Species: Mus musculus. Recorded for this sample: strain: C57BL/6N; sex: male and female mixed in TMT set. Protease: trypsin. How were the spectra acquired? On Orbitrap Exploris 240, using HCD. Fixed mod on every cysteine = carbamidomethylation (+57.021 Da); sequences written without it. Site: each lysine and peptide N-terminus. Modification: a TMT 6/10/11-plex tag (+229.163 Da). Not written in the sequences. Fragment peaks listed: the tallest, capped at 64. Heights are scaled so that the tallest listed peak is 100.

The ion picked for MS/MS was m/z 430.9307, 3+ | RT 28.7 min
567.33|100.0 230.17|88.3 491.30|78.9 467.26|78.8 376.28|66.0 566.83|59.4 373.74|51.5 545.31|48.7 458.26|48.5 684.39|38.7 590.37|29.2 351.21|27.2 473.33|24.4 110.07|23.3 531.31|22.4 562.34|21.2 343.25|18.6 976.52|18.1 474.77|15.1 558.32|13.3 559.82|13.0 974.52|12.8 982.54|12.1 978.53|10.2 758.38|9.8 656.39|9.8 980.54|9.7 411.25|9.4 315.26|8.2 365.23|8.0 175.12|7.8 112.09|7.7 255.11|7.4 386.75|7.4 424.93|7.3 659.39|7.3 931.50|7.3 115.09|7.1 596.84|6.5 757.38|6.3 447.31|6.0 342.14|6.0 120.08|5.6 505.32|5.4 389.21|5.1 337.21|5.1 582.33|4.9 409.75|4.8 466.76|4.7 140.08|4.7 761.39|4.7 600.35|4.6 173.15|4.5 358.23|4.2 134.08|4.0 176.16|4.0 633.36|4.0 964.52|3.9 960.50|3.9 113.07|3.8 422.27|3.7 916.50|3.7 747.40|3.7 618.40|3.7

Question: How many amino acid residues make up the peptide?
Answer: Residues: 7.

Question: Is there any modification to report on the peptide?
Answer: No, there is none to report.

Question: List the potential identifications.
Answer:
- LSDRVDK (0.95)

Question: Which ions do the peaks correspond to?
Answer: 112.09 = immonium R-NH3, 230.17 = whole tag, 315.26 = a1, 343.25 = b1, 351.21 = b4^2+, 365.23 = y4-NH3^2+, 373.74 = y4^2+, 376.28 = y1, 424.93 = precursor-H2O^3+, 458.26 = b6^2+, 474.77 = y6^2+, 491.30 = y2, 545.31 = b3, 590.37 = y3, 684.39 = b4-NH3, 931.50 = y6-NH3